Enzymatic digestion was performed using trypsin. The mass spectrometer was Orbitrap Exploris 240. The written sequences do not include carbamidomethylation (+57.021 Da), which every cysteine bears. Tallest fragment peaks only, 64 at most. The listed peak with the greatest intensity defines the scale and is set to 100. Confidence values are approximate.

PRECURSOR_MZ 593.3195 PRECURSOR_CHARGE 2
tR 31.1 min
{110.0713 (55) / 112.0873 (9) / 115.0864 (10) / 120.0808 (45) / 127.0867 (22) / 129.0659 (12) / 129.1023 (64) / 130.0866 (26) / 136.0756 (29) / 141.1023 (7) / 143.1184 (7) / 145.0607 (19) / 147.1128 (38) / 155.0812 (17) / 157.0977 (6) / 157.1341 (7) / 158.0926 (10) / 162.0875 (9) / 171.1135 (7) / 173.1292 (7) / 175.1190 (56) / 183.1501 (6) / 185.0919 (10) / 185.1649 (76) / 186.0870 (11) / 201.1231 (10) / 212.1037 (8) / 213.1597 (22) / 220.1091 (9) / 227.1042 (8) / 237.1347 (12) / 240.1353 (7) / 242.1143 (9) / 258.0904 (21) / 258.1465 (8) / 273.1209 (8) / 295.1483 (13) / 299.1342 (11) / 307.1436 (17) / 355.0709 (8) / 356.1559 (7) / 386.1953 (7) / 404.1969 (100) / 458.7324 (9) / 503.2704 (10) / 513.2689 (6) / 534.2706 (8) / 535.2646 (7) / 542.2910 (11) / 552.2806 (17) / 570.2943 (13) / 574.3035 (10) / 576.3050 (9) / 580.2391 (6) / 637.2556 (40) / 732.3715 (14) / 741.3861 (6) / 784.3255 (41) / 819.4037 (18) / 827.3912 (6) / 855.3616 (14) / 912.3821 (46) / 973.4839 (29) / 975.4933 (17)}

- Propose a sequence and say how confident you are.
  #1 IVGPSGTAVPCK - secure

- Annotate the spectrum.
  147.1128: y1 | 307.1436: y2 | 404.1969: y3 | 503.2704: y4 | 574.3035: y5 | 732.3715: y7 | 819.4037: y8 | 458.7324: y9^2+ | 973.4839: y10 | 213.1597: b2 | 129.1023: y1-H2O | 130.0866: y1-NH3 | 185.1649: a2 | 242.1143: int GPS | 299.1342: int GPSG | 513.2689: int PSGTAV